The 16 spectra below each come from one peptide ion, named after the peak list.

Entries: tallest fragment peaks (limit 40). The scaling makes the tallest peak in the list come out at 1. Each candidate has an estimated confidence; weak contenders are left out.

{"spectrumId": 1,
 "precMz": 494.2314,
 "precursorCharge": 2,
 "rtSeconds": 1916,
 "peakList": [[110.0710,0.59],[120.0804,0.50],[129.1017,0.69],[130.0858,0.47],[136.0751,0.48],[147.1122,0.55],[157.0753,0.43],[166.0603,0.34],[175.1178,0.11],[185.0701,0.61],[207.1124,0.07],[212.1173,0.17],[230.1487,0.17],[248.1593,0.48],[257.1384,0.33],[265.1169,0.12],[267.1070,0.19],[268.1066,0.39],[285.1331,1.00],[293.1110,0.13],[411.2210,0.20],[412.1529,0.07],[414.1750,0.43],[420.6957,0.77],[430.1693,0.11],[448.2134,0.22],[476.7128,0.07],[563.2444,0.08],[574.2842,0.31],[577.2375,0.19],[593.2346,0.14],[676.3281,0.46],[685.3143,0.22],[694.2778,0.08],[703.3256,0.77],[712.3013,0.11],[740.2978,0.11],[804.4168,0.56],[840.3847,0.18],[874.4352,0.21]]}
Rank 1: FHEYYTK
How sure: almost certain, 99%
Other candidates: -
Modifications: none
Intensity explained: 70%
Identified fragments: 110.0710 is imm(H) | 120.0804 is imm(F) | 129.1017 is y1-H2O | 130.0858 is y1-NH3 | 136.0751 is imm(Y) | 147.1122 is y1 | 230.1487 is y2-H2O | 248.1593 is y2 | 257.1384 is a2 | 265.1169 is YT internal | 267.1070 is HE internal | 285.1331 is b2 | 293.1110 is EY internal | 411.2210 is y3 | 414.1750 is b3 | 420.6957 is y6++ | 430.1693 is HEY internal | 574.2842 is y4 | 577.2375 is b4 | 593.2346 is HEYY internal | 685.3143 is y5-H2O | 703.3256 is y5 | 712.3013 is a5 | 740.2978 is b5 | 840.3847 is y6

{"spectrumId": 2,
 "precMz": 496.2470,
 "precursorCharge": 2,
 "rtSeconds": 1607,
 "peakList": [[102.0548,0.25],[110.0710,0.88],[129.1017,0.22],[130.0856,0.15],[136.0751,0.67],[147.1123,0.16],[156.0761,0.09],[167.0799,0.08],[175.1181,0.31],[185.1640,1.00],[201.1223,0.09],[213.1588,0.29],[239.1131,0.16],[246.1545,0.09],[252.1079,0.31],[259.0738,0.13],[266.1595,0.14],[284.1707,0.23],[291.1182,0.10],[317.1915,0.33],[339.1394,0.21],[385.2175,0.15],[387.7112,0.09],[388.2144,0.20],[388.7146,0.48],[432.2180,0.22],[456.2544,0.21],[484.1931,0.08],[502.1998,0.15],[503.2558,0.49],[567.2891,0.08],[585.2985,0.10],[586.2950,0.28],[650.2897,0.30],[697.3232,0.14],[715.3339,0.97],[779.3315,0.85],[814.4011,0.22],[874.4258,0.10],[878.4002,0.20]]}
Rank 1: IVEM(+15.99)ADAAR
How sure: almost certain, 99%
Other candidates: -
Modifications: oxidation on M4
Intensity explained: 52%
Identified fragments: 102.0548 is imm(E) | 175.1181 is y1 | 185.1640 is a2 | 213.1588 is b2 | 246.1545 is y2 | 317.1915 is y3 | 432.2180 is y4 | 503.2558 is y5 | 586.2950 is y6-CH4SO | 650.2897 is y6 | 715.3339 is y7-CH4SO | 779.3315 is y7 | 814.4011 is y8-CH4SO | 878.4002 is y8

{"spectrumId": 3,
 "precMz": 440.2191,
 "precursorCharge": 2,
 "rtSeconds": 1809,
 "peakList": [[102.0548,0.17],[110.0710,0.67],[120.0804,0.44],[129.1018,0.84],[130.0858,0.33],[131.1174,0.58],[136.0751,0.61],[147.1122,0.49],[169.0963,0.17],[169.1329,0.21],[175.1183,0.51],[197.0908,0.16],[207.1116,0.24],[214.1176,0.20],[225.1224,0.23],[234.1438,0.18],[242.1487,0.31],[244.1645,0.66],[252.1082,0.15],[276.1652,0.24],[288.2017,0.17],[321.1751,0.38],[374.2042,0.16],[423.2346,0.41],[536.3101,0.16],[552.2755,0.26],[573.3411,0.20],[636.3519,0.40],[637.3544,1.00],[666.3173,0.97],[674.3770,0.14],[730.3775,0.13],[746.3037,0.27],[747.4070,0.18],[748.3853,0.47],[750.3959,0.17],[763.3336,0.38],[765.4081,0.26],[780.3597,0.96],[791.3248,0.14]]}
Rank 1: VNNEFTR
How sure: almost certain, 99%
Other candidates: -
Modifications: none
Intensity explained: 32%
Identified fragments: 102.0548 is imm(E) | 120.0804 is imm(F) | 175.1183 is y1 | 197.0908 is b2-NH3 | 214.1176 is b2 | 276.1652 is y2 | 423.2346 is y3 | 552.2755 is y4 | 666.3173 is y5 | 763.3336 is y6-NH3 | 780.3597 is y6

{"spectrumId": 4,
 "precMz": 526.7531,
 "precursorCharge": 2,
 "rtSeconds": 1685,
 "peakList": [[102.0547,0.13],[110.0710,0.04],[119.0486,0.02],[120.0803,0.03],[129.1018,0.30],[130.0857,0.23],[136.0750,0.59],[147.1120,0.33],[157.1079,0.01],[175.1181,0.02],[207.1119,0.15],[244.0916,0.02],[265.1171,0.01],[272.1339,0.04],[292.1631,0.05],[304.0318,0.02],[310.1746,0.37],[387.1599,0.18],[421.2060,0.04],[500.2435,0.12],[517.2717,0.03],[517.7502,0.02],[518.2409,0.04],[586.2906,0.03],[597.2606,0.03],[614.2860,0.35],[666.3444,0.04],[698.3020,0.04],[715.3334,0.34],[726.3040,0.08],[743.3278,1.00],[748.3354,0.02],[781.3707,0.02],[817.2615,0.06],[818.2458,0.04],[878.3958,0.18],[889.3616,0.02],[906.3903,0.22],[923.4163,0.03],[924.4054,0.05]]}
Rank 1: RDDLNEYK
How sure: almost certain, 99%
Other candidates: -
Modifications: none
Intensity explained: 89%
Identified fragments: 102.0547 is imm(E) | 129.1018 is y1-H2O | 130.0857 is y1-NH3 | 136.0750 is imm(Y) | 147.1120 is y1 | 244.0916 is NE internal | 272.1339 is b2 | 292.1631 is y2-H2O | 310.1746 is y2 | 387.1599 is b3 | 421.2060 is y3-H2O | 500.2435 is b4 | 517.7502 is prec-H2O++ | 518.2409 is prec-NH3++ | 586.2906 is a5 | 597.2606 is b5-NH3 | 614.2860 is b5 | 666.3444 is y5 | 715.3334 is a6 | 726.3040 is b6-NH3 | 743.3278 is b6 | 781.3707 is y6 | 878.3958 is a7 | 889.3616 is b7-NH3 | 906.3903 is b7

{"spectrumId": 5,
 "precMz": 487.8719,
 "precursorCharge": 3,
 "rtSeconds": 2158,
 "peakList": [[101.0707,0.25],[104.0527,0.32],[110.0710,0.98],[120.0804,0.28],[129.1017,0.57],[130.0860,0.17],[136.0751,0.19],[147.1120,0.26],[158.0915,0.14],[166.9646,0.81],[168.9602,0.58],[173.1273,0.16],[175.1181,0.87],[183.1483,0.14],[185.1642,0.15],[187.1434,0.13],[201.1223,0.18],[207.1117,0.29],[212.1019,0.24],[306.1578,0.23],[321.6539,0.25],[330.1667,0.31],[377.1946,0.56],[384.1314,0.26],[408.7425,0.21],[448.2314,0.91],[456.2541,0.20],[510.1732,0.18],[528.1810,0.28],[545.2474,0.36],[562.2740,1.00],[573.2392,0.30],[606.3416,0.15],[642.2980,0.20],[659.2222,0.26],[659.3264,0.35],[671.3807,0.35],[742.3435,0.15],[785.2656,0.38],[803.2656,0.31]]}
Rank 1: DMHSGMSGPNAAMR
How sure: almost certain, 99%
Other candidates: -
Modifications: none
Intensity explained: 58%
Identified fragments: 104.0527 is imm(M) | 110.0710 is imm(H) | 158.0915 is y1-NH3 | 175.1181 is y1 | 212.1019 is PN internal | 306.1578 is y2 | 321.6539 is y6-NH3++ | 330.1667 is y6++ | 377.1946 is y3 | 384.1314 is b3 | 448.2314 is y4 | 510.1732 is b5-H2O | 528.1810 is b5 | 545.2474 is y5-NH3 | 562.2740 is y5 | 642.2980 is y6-NH3 | 659.2222 is b6 | 659.3264 is y6 | 785.2656 is b8-H2O

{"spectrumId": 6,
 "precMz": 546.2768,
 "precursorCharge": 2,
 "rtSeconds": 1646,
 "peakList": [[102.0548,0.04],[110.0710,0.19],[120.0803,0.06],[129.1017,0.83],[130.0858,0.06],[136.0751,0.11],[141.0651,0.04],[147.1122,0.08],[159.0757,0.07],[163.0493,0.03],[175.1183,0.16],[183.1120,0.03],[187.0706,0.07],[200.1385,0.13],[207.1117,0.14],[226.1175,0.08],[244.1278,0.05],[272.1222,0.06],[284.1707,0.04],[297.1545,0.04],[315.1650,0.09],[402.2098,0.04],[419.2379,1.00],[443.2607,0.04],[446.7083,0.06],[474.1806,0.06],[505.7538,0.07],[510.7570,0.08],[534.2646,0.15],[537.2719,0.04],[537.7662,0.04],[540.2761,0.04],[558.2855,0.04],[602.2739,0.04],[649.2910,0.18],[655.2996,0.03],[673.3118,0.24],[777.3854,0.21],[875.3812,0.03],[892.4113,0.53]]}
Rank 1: AKDKDDPFR
How sure: almost certain, 99%
Other candidates: -
Modifications: none
Intensity explained: 64%
Identified fragments: 120.0803 is imm(F) | 175.1183 is y1 | 183.1120 is b2-NH3 | 200.1385 is b2 | 244.1278 is KD internal | 297.1545 is b3-H2O | 315.1650 is b3 | 402.2098 is y3-NH3 | 419.2379 is y3 | 443.2607 is b4 | 446.7083 is y7++ | 474.1806 is DKDD internal | 510.7570 is y8++ | 534.2646 is y4 | 537.2719 is prec-H2O++ | 537.7662 is prec-NH3++ | 540.2761 is b5-H2O | 558.2855 is b5 | 649.2910 is y5 | 655.2996 is b6-H2O | 673.3118 is b6 | 777.3854 is y6 | 875.3812 is y7-NH3 | 892.4113 is y7

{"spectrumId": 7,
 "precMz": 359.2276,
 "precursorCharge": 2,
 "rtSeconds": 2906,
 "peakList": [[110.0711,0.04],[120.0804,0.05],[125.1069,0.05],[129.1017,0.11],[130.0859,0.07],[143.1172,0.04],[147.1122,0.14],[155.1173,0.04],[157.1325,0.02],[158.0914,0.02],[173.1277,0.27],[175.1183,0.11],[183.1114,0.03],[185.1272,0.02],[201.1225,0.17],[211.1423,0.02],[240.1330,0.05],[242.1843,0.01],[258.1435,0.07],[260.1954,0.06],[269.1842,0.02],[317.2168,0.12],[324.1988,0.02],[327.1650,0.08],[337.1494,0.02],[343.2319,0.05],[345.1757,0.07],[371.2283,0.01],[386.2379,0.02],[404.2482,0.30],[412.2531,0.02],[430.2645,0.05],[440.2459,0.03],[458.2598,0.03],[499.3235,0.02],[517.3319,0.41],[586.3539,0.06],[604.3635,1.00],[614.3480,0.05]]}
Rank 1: LSLSGLK
How sure: almost certain, 99%
Other candidates: -
Modifications: none
Intensity explained: 83%
Identified fragments: 129.1017 is y1-H2O | 130.0859 is y1-NH3 | 147.1122 is y1 | 173.1277 is a2 | 183.1114 is b2-H2O | 201.1225 is b2 | 240.1330 is LSG-H2O internal | 242.1843 is y2-H2O | 258.1435 is LSG internal | 260.1954 is y2 | 317.2168 is y3 | 345.1757 is SLSG internal | 371.2283 is LSGL internal | 386.2379 is y4-H2O | 404.2482 is y4 | 430.2645 is a5 | 440.2459 is b5-H2O | 458.2598 is b5 | 499.3235 is y5-H2O | 517.3319 is y5 | 586.3539 is y6-H2O | 604.3635 is y6

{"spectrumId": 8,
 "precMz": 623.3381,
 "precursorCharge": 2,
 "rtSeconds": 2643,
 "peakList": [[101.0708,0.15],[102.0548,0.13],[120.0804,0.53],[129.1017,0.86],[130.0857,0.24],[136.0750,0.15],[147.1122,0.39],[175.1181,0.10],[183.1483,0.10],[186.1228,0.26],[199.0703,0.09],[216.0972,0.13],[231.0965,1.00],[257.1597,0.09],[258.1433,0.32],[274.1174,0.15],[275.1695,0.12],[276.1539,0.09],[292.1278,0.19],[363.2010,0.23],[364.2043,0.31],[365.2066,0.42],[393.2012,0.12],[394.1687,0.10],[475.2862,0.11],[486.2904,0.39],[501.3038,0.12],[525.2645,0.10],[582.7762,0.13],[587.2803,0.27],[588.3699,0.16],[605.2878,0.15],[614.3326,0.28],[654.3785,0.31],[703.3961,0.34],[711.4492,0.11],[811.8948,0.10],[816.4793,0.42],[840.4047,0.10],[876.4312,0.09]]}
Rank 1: EDGKIDLSLQK
How sure: almost certain, 99%
Other candidates: -
Modifications: none
Intensity explained: 42%
Identified fragments: 101.0708 is imm(Q) | 102.0548 is a1 | 129.1017 is y1-H2O | 130.0857 is y1-NH3 | 147.1122 is y1 | 257.1597 is y2-H2O | 258.1433 is y2-NH3 | 275.1695 is y2 | 475.2862 is y4 | 501.3038 is y9++ | 525.2645 is b5-H2O | 588.3699 is y5 | 614.3326 is prec-H2O++ | 703.3961 is y6 | 816.4793 is y7 | 840.4047 is b8-H2O

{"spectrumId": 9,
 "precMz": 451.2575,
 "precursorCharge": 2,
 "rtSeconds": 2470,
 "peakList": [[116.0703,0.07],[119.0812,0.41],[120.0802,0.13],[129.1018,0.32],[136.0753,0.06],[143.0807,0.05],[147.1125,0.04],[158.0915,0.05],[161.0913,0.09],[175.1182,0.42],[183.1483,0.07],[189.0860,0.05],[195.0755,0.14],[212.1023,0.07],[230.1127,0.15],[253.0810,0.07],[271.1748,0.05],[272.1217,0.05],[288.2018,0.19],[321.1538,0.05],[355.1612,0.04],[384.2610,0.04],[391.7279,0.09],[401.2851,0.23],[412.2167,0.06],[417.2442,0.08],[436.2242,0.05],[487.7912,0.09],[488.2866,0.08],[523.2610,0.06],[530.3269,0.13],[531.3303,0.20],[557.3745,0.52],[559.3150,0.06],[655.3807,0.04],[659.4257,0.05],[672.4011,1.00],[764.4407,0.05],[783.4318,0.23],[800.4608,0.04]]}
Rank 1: TQDGVLIR
How sure: almost certain, 99%
Other candidates: -
Modifications: none
Intensity explained: 56%
Identified fragments: 158.0915 is y1-NH3 | 175.1182 is y1 | 212.1023 is b2-H2O | 230.1127 is b2 | 271.1748 is y2-NH3 | 272.1217 is DGV internal | 288.2018 is y2 | 384.2610 is y3-NH3 | 391.7279 is y7-H2O++ | 401.2851 is y3 | 557.3745 is y5 | 655.3807 is y6-NH3 | 672.4011 is y6 | 783.4318 is y7-NH3 | 800.4608 is y7

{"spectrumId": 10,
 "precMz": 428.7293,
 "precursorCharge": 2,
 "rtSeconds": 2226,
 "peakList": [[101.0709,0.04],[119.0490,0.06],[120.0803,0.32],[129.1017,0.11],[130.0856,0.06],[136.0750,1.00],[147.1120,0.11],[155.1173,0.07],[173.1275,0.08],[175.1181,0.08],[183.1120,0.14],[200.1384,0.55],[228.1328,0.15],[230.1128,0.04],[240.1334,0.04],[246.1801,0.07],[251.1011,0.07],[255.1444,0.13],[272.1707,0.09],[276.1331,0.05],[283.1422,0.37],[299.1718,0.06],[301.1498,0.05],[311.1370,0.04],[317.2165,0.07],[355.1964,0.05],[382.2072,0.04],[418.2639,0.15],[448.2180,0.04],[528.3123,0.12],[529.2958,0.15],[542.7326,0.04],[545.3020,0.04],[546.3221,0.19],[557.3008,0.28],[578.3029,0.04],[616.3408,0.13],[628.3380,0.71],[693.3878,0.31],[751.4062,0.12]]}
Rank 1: YFQTAVK
How sure: almost certain, 99%
Other candidates: -
Modifications: none
Intensity explained: 53%
Identified fragments: 101.0709 is imm(Q) | 120.0803 is imm(F) | 129.1017 is y1-H2O | 130.0856 is y1-NH3 | 136.0750 is imm(Y) | 147.1120 is y1 | 230.1128 is QT internal | 246.1801 is y2 | 276.1331 is FQ internal | 283.1422 is a2 | 301.1498 is QTA internal | 311.1370 is b2 | 317.2165 is y3 | 418.2639 is y4 | 448.2180 is FQTA internal | 528.3123 is y5-H2O | 529.2958 is y5-NH3 | 546.3221 is y5 | 693.3878 is y6

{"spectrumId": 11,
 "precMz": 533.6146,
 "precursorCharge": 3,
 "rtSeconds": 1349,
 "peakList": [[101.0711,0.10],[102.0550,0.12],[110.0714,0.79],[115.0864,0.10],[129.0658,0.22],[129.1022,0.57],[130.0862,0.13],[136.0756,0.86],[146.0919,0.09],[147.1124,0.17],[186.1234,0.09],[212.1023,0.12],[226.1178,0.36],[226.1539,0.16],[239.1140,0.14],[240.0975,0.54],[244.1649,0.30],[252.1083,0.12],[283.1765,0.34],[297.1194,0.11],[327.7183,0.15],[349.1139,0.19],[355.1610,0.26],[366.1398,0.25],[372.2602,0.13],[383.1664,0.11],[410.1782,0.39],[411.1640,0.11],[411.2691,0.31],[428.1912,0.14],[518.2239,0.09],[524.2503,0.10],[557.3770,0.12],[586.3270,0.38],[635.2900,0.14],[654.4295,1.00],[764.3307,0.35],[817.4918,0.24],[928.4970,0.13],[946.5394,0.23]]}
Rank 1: QQGNPQEYPGKKPK
How sure: almost certain, 99%
Other candidates: -
Modifications: none
Intensity explained: 80%
Identified fragments: 101.0711 is a1 | 102.0550 is imm(E) | 129.1022 is y1-H2O | 130.0862 is y1-NH3 | 136.0756 is imm(Y) | 147.1124 is y1 | 186.1234 is GK internal | 212.1023 is NP internal | 226.1178 is PQ internal | 226.1539 is y2-H2O | 239.1140 is b2-H2O | 240.0975 is b2-NH3 | 244.1649 is y2 | 283.1765 is PGK internal | 297.1194 is b3-NH3 | 327.7183 is y6++ | 355.1610 is PQE internal | 372.2602 is y3 | 410.1782 is b4-H2O | 411.1640 is b4-NH3 | 411.2691 is PGKK internal | 428.1912 is b4 | 518.2239 is PQEY internal | 557.3770 is y5 | 586.3270 is y10++ | 635.2900 is b6-H2O | 654.4295 is y6 | 764.3307 is b7-H2O | 817.4918 is y7 | 946.5394 is y8

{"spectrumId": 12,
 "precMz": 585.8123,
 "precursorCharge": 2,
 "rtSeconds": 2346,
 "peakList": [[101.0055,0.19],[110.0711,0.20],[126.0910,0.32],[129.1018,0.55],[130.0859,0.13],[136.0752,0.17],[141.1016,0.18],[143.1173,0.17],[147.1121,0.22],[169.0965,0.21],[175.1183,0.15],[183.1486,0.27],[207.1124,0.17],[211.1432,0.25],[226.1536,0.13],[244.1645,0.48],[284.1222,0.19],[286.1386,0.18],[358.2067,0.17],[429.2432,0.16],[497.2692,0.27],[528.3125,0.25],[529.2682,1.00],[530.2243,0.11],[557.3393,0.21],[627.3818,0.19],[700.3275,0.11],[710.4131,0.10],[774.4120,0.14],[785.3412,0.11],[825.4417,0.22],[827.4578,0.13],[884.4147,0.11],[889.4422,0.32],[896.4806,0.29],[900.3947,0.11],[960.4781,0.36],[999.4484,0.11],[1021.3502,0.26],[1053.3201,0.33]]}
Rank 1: LPADM(+15.99)VVANPK
How sure: almost certain, 99%
Other candidates: -
Modifications: oxidation on M5
Intensity explained: 67%
Identified fragments: 129.1018 is y1-H2O | 130.0859 is y1-NH3 | 141.1016 is PA-CO internal | 147.1121 is y1 | 169.0965 is PA internal | 183.1486 is a2 | 211.1432 is b2 | 226.1536 is y2-H2O | 244.1645 is y2 | 284.1222 is PAD internal | 358.2067 is y3 | 429.2432 is y4 | 497.2692 is y10-CH4SO++ | 528.3125 is y5 | 529.2682 is y10++ | 530.2243 is PADM(+15.99)V internal | 627.3818 is y6 | 710.4131 is y7-CH4SO | 774.4120 is y7 | 825.4417 is y8-CH4SO | 889.4422 is y8 | 896.4806 is y9-CH4SO | 960.4781 is y9

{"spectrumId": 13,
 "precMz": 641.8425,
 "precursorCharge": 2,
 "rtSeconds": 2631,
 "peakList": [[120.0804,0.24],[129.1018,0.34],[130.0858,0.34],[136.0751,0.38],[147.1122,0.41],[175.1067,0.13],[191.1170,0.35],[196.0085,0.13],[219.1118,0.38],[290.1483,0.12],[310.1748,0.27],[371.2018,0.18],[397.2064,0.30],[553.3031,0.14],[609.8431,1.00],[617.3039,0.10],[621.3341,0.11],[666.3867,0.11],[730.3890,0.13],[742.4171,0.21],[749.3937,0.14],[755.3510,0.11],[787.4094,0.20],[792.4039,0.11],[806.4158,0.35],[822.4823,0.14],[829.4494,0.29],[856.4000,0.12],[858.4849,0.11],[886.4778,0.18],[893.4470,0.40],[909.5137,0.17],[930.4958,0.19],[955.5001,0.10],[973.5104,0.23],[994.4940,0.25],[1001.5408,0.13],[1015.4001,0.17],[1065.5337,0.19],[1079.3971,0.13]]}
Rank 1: RVDM(+15.99)VIGVSYK
How sure: almost certain, 99%
Other candidates: -
Modifications: oxidation on M4
Intensity explained: 53%
Identified fragments: 129.1018 is y1-H2O | 130.0858 is y1-NH3 | 136.0751 is imm(Y) | 147.1122 is y1 | 310.1748 is y2 | 371.2018 is b3 | 397.2064 is y3 | 553.3031 is b5-CH4SO | 609.8431 is prec-CH4SO++ | 617.3039 is b5 | 666.3867 is b6-CH4SO | 730.3890 is b6 | 787.4094 is b7 | 822.4823 is b8-CH4SO | 858.4849 is a8 | 886.4778 is b8 | 909.5137 is b9-CH4SO | 955.5001 is b9-H2O | 973.5104 is b9

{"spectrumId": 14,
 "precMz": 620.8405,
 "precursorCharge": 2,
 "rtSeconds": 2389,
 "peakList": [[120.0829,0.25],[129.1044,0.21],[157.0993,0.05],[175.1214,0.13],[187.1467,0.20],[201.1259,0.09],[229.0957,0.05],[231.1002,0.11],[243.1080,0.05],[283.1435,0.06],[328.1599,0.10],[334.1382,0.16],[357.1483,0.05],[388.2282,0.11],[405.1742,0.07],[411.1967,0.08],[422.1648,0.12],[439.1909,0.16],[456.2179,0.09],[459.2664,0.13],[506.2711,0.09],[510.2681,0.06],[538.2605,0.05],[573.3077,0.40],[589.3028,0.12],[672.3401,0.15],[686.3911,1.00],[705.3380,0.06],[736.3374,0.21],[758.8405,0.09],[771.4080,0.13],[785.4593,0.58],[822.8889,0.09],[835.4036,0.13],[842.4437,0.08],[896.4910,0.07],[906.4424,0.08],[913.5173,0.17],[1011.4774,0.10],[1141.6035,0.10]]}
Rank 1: VGGNQVLNANVR
How sure: almost certain, 99%
Other candidates: -
Modifications: none
Intensity explained: 51%
Identified fragments: 243.1080 is NQ internal | 328.1599 is b4 | 357.1483 is GGNQ internal | 388.2282 is y3 | 439.1909 is b5-NH3 | 456.2179 is b5 | 459.2664 is y4 | 538.2605 is b6-NH3 | 573.3077 is y5 | 686.3911 is y6 | 785.4593 is y7 | 896.4910 is y8-NH3 | 913.5173 is y8 | 1141.6035 is y11

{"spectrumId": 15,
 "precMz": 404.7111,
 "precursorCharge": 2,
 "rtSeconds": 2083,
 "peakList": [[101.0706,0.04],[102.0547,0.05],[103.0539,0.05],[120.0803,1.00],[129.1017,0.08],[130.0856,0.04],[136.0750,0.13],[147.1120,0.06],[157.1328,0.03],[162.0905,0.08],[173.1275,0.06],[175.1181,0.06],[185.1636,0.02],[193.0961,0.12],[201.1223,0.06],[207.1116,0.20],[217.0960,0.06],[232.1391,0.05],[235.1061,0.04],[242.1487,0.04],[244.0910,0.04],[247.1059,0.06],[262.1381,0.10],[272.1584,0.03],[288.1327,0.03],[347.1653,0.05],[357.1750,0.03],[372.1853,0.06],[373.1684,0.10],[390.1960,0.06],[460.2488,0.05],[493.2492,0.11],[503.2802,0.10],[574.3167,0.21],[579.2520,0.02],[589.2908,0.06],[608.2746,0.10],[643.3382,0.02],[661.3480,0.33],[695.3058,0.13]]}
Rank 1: FSALQDK
How sure: almost certain, 99%
Other candidates: -
Modifications: none
Intensity explained: 67%
Identified fragments: 101.0706 is imm(Q) | 120.0803 is imm(F) | 129.1017 is y1-H2O | 130.0856 is y1-NH3 | 147.1120 is y1 | 207.1116 is a2 | 217.0960 is b2-H2O | 235.1061 is b2 | 242.1487 is LQ internal | 244.0910 is QD internal | 262.1381 is y2 | 272.1584 is SAL internal | 288.1327 is b3-H2O | 357.1750 is LQD internal | 372.1853 is y3-H2O | 373.1684 is y3-NH3 | 390.1960 is y3 | 503.2802 is y4 | 574.3167 is y5 | 643.3382 is y6-H2O | 661.3480 is y6

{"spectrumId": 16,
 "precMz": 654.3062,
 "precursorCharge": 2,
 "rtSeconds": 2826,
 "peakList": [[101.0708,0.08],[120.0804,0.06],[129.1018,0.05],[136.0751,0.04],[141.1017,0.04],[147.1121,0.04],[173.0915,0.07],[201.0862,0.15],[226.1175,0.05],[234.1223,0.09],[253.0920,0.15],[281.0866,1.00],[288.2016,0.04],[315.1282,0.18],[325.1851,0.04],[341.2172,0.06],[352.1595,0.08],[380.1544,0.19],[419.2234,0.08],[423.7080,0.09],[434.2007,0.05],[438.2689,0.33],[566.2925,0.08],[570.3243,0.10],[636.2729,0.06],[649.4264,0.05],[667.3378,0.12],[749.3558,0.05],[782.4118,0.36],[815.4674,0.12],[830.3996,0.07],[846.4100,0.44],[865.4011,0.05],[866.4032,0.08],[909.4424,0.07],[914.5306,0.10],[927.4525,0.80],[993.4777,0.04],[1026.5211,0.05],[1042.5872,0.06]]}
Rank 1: AENFPLEM(+15.99)GAGR
How sure: highly likely, 90%
Other candidates: -
Modifications: oxidation on M8
Intensity explained: 26%
Identified fragments: 120.0804 is imm(F) | 173.0915 is a2 | 201.0862 is b2 | 315.1282 is b3 | 423.7080 is y8++ | 636.2729 is y6 | 749.3558 is y7 | 782.4118 is y8-CH4SO | 846.4100 is y8 | 993.4777 is y9

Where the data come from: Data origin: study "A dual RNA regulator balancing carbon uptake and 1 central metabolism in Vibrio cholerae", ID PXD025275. Species of origin: Vibrio cholerae O1 biovar El Tor str. N16961. Sample conditions: material: cell lysate immunoprecipitate; genotype: wild type with SPA-tagged vcdP over-expression plasmid; treatment: anti-FLAG pull-down; medium: LB; time: mid-log phase. Protease: trypsin. MS instrument: Q Exactive Plus | fragmentation: HCD.